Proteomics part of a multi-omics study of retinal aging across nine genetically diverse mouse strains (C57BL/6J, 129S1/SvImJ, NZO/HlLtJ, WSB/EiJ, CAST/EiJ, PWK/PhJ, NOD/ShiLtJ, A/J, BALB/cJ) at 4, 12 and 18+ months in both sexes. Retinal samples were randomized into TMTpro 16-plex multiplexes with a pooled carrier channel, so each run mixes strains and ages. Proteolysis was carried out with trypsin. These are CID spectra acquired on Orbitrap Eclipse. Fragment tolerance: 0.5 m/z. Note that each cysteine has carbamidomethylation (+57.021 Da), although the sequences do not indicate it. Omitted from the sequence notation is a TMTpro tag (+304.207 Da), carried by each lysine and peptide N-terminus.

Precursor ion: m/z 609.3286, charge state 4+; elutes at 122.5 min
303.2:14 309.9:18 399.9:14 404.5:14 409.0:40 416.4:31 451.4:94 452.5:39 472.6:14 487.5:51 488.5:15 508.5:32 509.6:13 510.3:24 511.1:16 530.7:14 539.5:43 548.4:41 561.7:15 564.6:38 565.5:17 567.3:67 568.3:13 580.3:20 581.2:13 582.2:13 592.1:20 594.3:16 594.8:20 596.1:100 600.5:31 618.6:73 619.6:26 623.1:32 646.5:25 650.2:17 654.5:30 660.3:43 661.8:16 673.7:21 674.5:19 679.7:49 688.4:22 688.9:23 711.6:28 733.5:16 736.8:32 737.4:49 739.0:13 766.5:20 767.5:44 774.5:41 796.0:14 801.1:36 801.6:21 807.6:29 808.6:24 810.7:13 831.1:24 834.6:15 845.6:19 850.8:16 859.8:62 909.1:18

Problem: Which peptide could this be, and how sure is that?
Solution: {"VIESTQDLGNDLAGVMALQR": "very high, 99%"}

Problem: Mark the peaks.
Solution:
y2: 303.2
b1: 404.5
y3: 416.4
y4: 487.5
y4 isotope: 488.5
y11²⁺: 594.8
y5-H2O: 600.5
y5 or a3: 618.6
y12²⁺: 623.1
b3: 646.5
y13²⁺: 679.7
b4: 733.5
y14²⁺: 736.8
b11²⁺: 739.0
y7: 774.5
y15²⁺: 801.1
b13²⁺: 831.1
b5: 834.6
y8: 845.6
b14²⁺: 859.8
b15²⁺: 909.1

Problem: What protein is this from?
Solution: Spectrin beta chain, non-erythrocytic 1 (Sptbn1, Q62261), residues 977 to 996.

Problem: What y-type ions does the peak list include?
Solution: y2, y3, y4, y7, y8, y11, y12, y13, y14 and y15.

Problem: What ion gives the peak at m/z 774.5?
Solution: The peak at m/z 774.5 is y7: the last 7 residues (GVMALQR), charge 1+.